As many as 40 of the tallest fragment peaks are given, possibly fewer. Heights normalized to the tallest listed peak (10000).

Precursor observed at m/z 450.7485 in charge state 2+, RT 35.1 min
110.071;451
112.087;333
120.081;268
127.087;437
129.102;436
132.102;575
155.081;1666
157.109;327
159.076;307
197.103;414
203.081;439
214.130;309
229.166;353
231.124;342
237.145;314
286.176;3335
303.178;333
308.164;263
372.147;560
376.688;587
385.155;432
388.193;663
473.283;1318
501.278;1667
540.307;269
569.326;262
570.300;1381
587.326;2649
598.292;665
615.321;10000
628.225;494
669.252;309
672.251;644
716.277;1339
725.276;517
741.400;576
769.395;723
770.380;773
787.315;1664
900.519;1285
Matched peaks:
- 132.102: y1 +L
- 286.176: y3 +PG
- 214.130: b2 +GR
- 388.193: b4 +SS
- 501.278: b5 +L
- 615.321: b6 +N
- 308.164: b6^2+
- 769.395: b8 +PG
- 197.103: b2-NH3
- 598.292: b6-NH3
- 376.688: b8-NH3^2+
- 473.283: a5
- 587.326: a6
- 741.400: a8
- 127.087: internal PG-CO
- 155.081: internal PG
- 112.087: imm R-NH3
Best candidate: GRSSLNPGL
Conf.: 99%
PTMs: none
Monoisotopic mass: 899.4825 Da
Mass error: -0.0 ppm
Explained intensity: 66%
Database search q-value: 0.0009
Protein: ATP-binding cassette sub-family C member 3 (ABCC3, O15438)
Precursor neutral mass: 899.482 Da
Order not shown by the fragments: G1-R2, P7-G8

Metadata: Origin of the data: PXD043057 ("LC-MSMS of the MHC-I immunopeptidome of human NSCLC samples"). The specimen is from Homo sapiens. Conditions of this sample: material: lung tumor tissue; clinical group: non-small cell lung carcinoma; extract: MHC class I immunoprecipitation (W6/32), eluted peptides. Data were acquired on peptides that had not been treated with a protease. The mass spectrometer used for acquisition was orbitrap.